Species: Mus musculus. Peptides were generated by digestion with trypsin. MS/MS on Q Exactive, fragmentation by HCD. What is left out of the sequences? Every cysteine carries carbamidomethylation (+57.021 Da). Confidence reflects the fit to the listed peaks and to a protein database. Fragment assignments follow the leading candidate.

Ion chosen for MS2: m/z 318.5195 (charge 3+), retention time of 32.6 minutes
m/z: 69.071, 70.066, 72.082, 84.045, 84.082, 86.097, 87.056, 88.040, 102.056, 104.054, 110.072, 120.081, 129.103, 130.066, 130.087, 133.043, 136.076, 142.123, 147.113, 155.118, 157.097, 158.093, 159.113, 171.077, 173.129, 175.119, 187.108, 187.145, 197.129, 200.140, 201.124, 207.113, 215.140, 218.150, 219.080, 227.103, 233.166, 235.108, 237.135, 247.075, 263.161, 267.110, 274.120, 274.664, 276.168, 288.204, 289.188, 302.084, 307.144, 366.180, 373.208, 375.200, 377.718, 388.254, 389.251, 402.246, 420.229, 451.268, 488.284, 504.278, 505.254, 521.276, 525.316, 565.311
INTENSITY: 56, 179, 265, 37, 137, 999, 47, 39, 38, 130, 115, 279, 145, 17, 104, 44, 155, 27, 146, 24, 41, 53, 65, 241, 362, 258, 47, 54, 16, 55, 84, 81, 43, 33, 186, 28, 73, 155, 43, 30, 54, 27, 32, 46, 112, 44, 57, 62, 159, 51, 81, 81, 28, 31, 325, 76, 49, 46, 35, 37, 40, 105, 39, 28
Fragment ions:
147.11 y1 +K
218.15 y2 +A
289.19 y3 +A
388.25 y4 +V
525.32 y5 +H
263.16 y5^2+
201.12 b2 +SI
129.10 y1-18
130.09 y1-17
200.14 y2-18
173.13 a2
366.18 internal-VEH
72.08 imm(V)
84.05 imm(E-18)
84.08 imm(K-17)
86.10 imm(L/I)
102.06 imm(E)
110.07 imm(H)
Best candidate: SIVEHVAAK
Probability: 0.99
PTMs: none
Molecular formula: C42H72N12O13
Matched intensity: 42%
Bonds covered: 6 of 8
Protein: Phosphoserine phosphatase (Psph, Q99LS3)
Residues: 114-122
Neutral mass: 952.537 Da